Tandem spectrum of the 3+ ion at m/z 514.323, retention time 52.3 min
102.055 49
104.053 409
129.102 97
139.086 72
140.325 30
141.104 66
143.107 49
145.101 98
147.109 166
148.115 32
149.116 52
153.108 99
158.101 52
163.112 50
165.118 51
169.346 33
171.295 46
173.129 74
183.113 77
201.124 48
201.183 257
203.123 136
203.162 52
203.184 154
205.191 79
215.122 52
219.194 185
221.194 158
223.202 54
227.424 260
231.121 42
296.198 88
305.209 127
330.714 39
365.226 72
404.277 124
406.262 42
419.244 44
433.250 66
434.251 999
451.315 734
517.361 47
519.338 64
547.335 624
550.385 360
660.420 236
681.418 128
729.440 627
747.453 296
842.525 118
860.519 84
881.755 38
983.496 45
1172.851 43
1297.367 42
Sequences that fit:
1) [iTRAQ8plex]-EILSLMVK[iTRAQ8plex] (confident)
PTMs: an iTRAQ 8-plex tag on the N-terminus and an iTRAQ 8-plex tag on K8 | Calculated mass: 1539.9520 Da | Backbone bonds with an ion: 7 of 7 | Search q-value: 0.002 | Residues the ladder does not order: none
Annotated peaks:
ion	m/z
imm. E	102.055
imm. M	104.053
internal LS-28	173.129
internal LS-18	183.113
internal LS	201.124
whole tag	305.209
a1	406.262
b1	434.251
y1	451.315
a2	519.338
b2	547.335
y2	550.385
b3	660.420
y3	681.418
b4-18	729.440
b4	747.453
b5-18	842.525
b5	860.519

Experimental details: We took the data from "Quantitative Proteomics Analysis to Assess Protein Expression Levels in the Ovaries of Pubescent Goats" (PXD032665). Origin (species): Capra hircus. Sample conditions: strain: Anhui white goat; material: ovary; itraq mix: prepubertal and pubertal ovaries. The enzyme used for digestion was trypsin. Recorded on Q Exactive HF.